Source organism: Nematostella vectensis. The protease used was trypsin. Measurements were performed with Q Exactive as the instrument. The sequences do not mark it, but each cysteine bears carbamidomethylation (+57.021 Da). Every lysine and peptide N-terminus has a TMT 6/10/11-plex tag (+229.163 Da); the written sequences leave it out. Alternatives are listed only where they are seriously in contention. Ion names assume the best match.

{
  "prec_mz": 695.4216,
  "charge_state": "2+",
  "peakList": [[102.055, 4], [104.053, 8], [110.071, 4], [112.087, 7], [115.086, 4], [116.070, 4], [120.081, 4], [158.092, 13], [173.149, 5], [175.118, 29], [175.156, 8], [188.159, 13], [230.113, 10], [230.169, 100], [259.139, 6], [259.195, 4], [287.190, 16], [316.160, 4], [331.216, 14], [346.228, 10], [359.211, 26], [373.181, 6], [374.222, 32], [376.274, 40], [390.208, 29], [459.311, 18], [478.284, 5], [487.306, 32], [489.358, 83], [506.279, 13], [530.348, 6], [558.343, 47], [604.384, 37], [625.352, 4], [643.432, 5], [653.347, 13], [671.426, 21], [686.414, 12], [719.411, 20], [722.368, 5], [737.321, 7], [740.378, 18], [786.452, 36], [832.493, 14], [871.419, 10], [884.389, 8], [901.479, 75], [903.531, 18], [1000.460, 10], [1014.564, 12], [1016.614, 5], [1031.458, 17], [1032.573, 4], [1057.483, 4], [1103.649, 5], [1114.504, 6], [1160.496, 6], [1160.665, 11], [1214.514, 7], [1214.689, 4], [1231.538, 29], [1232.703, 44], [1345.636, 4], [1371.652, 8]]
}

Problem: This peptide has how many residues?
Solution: 9 amino acid residues.

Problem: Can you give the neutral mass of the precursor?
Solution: The m/z less the proton mass (1.00728), all multiplied by 2, is 1388.829 Da.

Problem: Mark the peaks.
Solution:
376.274: y1 +K
489.358: y2 +I
604.384: y3 +D
719.411: y4 +D
832.493: y5 +I
903.531: y6 +A
1016.614: y7 +I
1103.649: y8 +S
287.190: b1 +G
374.222: b2 +S
487.306: b3 +I
558.343: b4 +A
671.426: b5 +I
786.452: b6 +D
901.479: b7 +D
1014.564: b8 +I
259.195: a1
346.228: a2
459.311: a3
530.348: a4
643.432: a5
686.414: precursor-H2O++
230.169: cleaved tag

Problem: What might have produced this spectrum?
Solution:
1) GSIAIDDIK [0.99]